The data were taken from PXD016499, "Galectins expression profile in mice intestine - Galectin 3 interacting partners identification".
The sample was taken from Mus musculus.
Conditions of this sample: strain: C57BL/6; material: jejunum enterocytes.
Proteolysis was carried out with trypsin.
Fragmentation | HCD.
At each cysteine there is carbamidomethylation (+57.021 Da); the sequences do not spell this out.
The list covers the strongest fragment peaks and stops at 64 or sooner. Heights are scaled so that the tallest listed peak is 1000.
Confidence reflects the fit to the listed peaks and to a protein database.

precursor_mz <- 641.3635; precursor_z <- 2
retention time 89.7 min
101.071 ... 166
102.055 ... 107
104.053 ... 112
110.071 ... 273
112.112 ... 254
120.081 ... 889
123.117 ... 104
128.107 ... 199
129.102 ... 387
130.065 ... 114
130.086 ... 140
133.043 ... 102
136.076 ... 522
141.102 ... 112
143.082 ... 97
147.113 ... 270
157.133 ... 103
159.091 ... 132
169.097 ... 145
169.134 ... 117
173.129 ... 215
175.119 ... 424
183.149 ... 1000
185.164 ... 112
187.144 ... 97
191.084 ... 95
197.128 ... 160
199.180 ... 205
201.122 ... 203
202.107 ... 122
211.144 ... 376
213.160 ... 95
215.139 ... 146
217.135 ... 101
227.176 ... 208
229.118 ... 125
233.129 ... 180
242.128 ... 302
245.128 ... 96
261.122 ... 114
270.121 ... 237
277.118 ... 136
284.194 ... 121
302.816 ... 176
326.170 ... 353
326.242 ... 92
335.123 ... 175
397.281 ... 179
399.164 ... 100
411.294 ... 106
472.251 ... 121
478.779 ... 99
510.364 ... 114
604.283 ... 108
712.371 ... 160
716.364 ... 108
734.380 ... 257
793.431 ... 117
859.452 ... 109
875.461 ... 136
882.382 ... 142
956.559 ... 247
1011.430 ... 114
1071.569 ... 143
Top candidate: (+26)-ALDPALWTIQK
Match confidence: 25%
Close rivals: none of these (75%)
Precursor neutral mass: 1280.712 Da
Fragment matches:
101.071	imm Q
129.102	y1-18
130.086	y1-17
147.113	y1
159.091	imm W
183.149	a2
211.144	b2
326.170	b3
472.251	internal ALWT
478.779	y8^2
793.431	b7
956.559	y8
1071.569	y9